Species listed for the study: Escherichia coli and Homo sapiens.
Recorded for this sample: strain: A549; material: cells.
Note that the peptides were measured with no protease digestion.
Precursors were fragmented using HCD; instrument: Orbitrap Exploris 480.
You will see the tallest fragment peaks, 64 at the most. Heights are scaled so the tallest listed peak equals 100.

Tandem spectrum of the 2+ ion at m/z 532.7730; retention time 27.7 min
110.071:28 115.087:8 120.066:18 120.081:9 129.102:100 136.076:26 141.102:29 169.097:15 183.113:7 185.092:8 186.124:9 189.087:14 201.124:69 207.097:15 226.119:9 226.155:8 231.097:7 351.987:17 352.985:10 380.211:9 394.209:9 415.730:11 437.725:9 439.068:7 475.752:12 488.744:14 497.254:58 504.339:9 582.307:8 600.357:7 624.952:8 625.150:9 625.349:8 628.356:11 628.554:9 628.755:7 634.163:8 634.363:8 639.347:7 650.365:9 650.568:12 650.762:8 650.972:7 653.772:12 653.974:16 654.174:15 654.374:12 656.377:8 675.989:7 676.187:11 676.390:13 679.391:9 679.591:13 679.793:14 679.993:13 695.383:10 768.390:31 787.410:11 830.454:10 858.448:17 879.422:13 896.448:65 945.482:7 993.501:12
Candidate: APQERLYST
Reliability: firm, 99%
Chemical formula: C46H73N13O16; Theoretical neutral mass: 1063.5298 Da; Error: +1.5 ppm; Explained intensity: 38%; Cleavages seen: 7 of 8; Neutral mass: 1063.531 Da
Matched peaks:
110.071 28 none
115.087 8 none
120.066 18 y(1)+
120.081 9 none
129.102 100 none
136.076 26 imm(Y)
141.102 29 a(2)+
169.097 15 b(2)+
183.113 7 none
185.092 8 none
186.124 9 none
189.087 14 y(2)-H2O+
201.124 69 none
207.097 15 y(2)+
226.119 9 none
226.155 8 none
231.097 7 none
351.987 17 none
352.985 10 none
380.211 9 none
394.209 9 none
415.730 11 none
437.725 9 none
439.068 7 none
475.752 12 none
488.744 14 y(8)-NH3++
497.254 58 y(8)++
504.339 9 none
582.307 8 none
600.357 7 none
624.952 8 none
625.150 9 none
625.349 8 none
628.356 11 none
628.554 9 none
628.755 7 none
634.163 8 none
634.363 8 none
639.347 7 y(5)+
650.365 9 none
650.568 12 none
650.762 8 none
650.972 7 none
653.772 12 none
653.974 16 none
654.174 15 none
654.374 12 none
656.377 8 none
675.989 7 none
676.187 11 none
676.390 13 none
679.391 9 none
679.591 13 none
679.793 14 none
679.993 13 none
695.383 10 b(6)+
768.390 31 y(6)+
787.410 11 int PQERLY
830.454 10 a(7)+
858.448 17 b(7)+
879.422 13 y(7)-NH3+
896.448 65 y(7)+
945.482 7 b(8)+
993.501 12 y(8)+